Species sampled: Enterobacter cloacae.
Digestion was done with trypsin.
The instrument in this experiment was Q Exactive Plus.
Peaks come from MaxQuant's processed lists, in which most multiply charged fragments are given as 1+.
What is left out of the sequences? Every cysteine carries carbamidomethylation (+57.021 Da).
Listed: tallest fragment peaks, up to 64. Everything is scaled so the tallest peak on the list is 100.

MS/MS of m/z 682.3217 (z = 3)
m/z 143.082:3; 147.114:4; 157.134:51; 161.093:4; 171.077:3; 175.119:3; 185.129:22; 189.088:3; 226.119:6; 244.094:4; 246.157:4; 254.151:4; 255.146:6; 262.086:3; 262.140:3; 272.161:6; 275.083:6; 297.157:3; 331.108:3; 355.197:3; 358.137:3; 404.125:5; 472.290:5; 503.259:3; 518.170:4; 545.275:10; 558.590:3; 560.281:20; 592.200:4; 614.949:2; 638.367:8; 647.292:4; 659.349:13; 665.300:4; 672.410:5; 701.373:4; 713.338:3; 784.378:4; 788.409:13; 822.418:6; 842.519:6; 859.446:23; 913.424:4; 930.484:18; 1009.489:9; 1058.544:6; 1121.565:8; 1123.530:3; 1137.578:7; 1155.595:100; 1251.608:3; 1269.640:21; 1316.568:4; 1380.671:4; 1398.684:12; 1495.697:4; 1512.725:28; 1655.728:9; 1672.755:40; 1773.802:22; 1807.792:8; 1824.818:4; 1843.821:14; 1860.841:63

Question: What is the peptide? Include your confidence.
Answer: ALSTCNENPQAASRPWDK
How sure: 99%

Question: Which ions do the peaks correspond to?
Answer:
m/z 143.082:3 [internal-AA]; 147.114:4 [y(1)]; 157.134:51 [a(2)]; 161.093:4 [internal-ST-CO]; 171.077:3 [internal-ST-H2O]; 175.119:3 [n/a]; 185.129:22 [b(2)]; 189.088:3 [internal-ST]; 226.119:6 [internal-PQ]; 244.094:4 [internal-NE]; 246.157:4 [n/a]; 254.151:4 [b(3)-H2O]; 255.146:6 [n/a]; 262.086:3 [internal-TC]; 262.140:3 [y(2)]; 272.161:6 [b(3)]; 275.083:6 [internal-CN]; 297.157:3 [internal-PQA]; 331.108:3 [n/a]; 355.197:3 [b(4)-H2O]; 358.137:3 [internal-NEN]; 404.125:5 [internal-CNE]; 472.290:5 [n/a]; 503.259:3 [n/a]; 518.170:4 [internal-CNEN]; 545.275:10 [y(4)]; 558.590:3 [n/a]; 560.281:20 [n/a]; 592.200:4 [n/a]; 614.949:2 [n/a]; 638.367:8 [n/a]; 647.292:4 [n/a]; 659.349:13 [n/a]; 665.300:4 [n/a]; 672.410:5 [n/a]; 701.373:4 [y(5)]; 713.338:3 [n/a]; 784.378:4 [n/a]; 788.409:13 [y(6)]; 822.418:6 [n/a]; 842.519:6 [n/a]; 859.446:23 [y(7)]; 913.424:4 [n/a]; 930.484:18 [y(8)]; 1009.489:9 [n/a]; 1058.544:6 [y(9)]; 1121.565:8 [n/a]; 1123.530:3 [n/a]; 1137.578:7 [y(10)-H2O]; 1155.595:100 [y(10)]; 1251.608:3 [n/a]; 1269.640:21 [y(11)]; 1316.568:4 [n/a]; 1380.671:4 [y(12)-H2O]; 1398.684:12 [y(12)]; 1495.697:4 [y(13)-NH3]; 1512.725:28 [y(13)]; 1655.728:9 [y(14)-NH3]; 1672.755:40 [y(14)]; 1773.802:22 [y(15)]; 1807.792:8 [n/a]; 1824.818:4 [n/a]; 1843.821:14 [y(16)-NH3]; 1860.841:63 [y(16)]